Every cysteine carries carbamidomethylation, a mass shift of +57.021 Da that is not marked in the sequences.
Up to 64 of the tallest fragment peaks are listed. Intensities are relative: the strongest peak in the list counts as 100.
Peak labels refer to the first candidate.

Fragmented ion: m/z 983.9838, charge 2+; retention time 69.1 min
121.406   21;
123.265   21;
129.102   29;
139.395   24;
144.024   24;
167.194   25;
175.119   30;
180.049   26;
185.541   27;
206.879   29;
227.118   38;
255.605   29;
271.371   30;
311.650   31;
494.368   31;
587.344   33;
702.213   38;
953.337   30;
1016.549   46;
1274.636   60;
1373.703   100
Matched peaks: 175.119 y1, 587.344 y5, 1016.549 y9, 1274.636 y11, 1373.703 y12
ID: (+42.01)-M(+15.99)FSGIVEEMAQVVAIER (0.90)
Chemical formula: C85H139N21O28S2
Calculated mass: 1965.9540 Da
Error: -0.5 ppm
Share of listed intensity explained: 37%
Bond coverage: 5 of 16
Residues the ladder does not order: M1-I5, M9-V12, V13-E16

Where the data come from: This sample is of Prevotella intermedia ATCC 25611 = DSM 20706 origin. Sample conditions: strain: ATCC 25611; medium: brain-heart infusion and tryptic soy broth with hemin, vitamin K and cysteine; time: 24 h growth. Digested with trypsin. Which instrument? Orbitrap Fusion Lumos.